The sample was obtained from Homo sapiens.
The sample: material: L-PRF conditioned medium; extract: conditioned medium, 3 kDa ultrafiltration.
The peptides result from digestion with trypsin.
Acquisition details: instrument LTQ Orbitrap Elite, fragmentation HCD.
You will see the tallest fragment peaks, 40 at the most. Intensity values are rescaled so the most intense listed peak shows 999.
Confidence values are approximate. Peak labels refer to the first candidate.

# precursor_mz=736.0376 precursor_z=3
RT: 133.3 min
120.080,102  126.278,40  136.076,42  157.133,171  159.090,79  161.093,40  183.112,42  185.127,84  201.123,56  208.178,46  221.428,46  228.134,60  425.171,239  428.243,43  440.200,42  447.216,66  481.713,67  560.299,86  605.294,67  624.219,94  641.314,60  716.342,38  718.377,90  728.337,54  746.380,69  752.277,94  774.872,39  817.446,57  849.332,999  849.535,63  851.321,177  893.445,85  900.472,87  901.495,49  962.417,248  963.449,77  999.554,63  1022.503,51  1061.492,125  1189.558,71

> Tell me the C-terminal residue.
R, that is, arginine.

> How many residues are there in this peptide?
Its length is 19 residues.

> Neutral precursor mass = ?
2205.091 Da, where the mass equals 3 times (m/z − 1.00728).

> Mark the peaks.
624.219	y4
752.277	y5
849.332	y6
425.171	y6^2
962.417	y7
481.713	y7^2
1061.492	y8
1189.558	y9
185.127	b2
605.294	b6
718.377	b7
817.446	b8
900.472	b9-H2O
999.554	b10-H2O
157.133	a2
183.112	int(VT-H2O)
201.123	int(VT)
228.134	int(VQ)
120.080	imm(F)

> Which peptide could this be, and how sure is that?
ALGFTDIVTVQVLPQC(cam)EC(cam)R (prob. 0.99)

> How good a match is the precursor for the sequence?
The calculated value is m/z 736.0380, and the resulting error is -0.6 ppm.

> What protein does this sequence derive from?
Integrin beta-2 (ITGB2, P05107), residues 430 to 448.

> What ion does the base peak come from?
mz=849.332; ion=y6; description=the last 6 residues (PQCECR), charge 1+

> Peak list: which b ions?
b2, b6, b7 and b8.